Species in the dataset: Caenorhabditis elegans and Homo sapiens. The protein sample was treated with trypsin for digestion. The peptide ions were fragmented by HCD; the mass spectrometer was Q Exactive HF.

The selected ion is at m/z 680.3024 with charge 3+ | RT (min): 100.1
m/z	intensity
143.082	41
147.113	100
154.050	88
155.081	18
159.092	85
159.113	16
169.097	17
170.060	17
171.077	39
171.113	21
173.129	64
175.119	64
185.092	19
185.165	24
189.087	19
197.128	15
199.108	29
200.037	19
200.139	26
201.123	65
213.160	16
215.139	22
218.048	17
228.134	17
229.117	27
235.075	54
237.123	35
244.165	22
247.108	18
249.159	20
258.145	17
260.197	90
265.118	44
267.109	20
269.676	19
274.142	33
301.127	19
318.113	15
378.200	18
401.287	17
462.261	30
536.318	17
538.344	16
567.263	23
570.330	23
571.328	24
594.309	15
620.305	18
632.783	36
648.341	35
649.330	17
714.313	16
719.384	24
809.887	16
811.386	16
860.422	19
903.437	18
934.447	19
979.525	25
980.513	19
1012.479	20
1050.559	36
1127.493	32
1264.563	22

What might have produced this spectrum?
SM[Oxidation]TYLYHDSNYWSDIK (almost certain, 99%)

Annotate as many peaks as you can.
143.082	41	?
147.113	100	y1
154.050	88	?
155.081	18	?
159.092	85	imm. W
159.113	16	?
169.097	17	?
170.060	17	?
171.077	39	b2-CH4SO
171.113	21	?
173.129	64	?
175.119	64	?
185.092	19	?
185.165	24	?
189.087	19	?
197.128	15	?
199.108	29	?
200.037	19	?
200.139	26	?
201.123	65	?
213.160	16	?
215.139	22	?
218.048	17	?
228.134	17	?
229.117	27	?
235.075	54	b2
237.123	35	?
244.165	22	?
247.108	18	?
249.159	20	?
258.145	17	?
260.197	90	y2
265.118	44	?
267.109	20	?
269.676	19	?
274.142	33	?
301.127	19	?
318.113	15	b3-H2O
378.200	18	TYL internal
401.287	17	?
462.261	30	y4
536.318	17	?
538.344	16	?
567.263	23	?
570.330	23	?
571.328	24	?
594.309	15	?
620.305	18	?
632.783	36	y10++
648.341	35	y5
649.330	17	?
714.313	16	y11++
719.384	24	?
809.887	16	?
811.386	16	y6
860.422	19	?
903.437	18	?
934.447	19	?
979.525	25	?
980.513	19	?
1012.479	20	y8
1050.559	36	?
1127.493	32	y9
1264.563	22	y10

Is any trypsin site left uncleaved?
No, none.

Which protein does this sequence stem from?
Peroxisomal membrane protein 4 (pxmp-4, P91262, Caenorhabditis elegans), residues 188 to 203.

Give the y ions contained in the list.
y1, y2, y4, y5, y6, y8, y9, y10 and y11.